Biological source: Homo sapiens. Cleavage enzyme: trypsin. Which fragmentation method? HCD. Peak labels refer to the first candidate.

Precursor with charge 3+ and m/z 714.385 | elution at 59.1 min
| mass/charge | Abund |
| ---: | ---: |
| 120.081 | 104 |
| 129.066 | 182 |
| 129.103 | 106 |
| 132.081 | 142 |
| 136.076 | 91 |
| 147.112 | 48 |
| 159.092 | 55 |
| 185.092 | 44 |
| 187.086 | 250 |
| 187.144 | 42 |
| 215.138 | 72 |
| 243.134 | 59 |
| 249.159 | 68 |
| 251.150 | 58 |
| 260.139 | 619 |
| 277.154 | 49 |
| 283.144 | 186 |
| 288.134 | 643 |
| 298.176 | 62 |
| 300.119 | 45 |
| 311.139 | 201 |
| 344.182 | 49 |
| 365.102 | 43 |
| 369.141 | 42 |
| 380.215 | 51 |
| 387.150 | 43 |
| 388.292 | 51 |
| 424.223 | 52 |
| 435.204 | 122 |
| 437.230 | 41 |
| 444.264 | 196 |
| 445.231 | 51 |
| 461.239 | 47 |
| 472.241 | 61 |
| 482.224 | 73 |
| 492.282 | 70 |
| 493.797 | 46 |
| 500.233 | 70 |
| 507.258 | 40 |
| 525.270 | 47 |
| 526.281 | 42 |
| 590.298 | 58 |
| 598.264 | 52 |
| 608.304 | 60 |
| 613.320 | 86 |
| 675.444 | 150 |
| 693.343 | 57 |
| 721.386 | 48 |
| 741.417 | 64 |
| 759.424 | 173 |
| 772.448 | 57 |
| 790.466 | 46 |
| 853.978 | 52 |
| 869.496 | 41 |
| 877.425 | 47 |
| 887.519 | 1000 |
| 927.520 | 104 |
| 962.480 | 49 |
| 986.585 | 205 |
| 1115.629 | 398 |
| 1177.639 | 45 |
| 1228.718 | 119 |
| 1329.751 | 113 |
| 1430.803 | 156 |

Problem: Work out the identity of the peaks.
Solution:
y1	147.112
y3	388.292
y6	675.444
y7	790.466
y8	887.519
y8^2	444.264
y9	986.585
y9^2	493.797
y10	1115.629
y11	1228.718
y12	1329.751
y13	1430.803
y14^2	772.448
y15^2	853.978
y16^2	927.520
b2	288.134
b3	435.204
b4	598.264
y1-18	129.103
y8-18	869.496
b5-18	693.343
a2	260.139
internal-IT-28	187.144
internal-IT	215.138
internal-IE	243.134
internal-YI-28	249.159
internal-YI	277.154
internal-FY-28	283.144
internal-PDS	300.119
internal-FY	311.139
internal-TIE	344.182
internal-PDSS	387.150
internal-FYI	424.223
internal-TTIE	445.231
internal-PDSSI	500.233
internal-FYIT	525.270
internal-PDSSIL	613.320
immonium F	120.081
immonium Y	136.076
immonium W	159.092

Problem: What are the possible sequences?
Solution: TWFYITTIEVPDSSILKK
Confidence in the match: strong, 90%

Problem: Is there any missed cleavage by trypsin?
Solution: The enzyme failed to cut after K17, giving a count of 1.

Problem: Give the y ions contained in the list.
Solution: y1, y3, y6, y7, y8, y9, y10, y11, y12, y13, y14, y15 and y16.

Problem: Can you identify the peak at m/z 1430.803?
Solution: The peak at m/z 1430.803 belongs to y13, i.e. the last 13 residues (TTIEVPDSSILKK), charge 1+.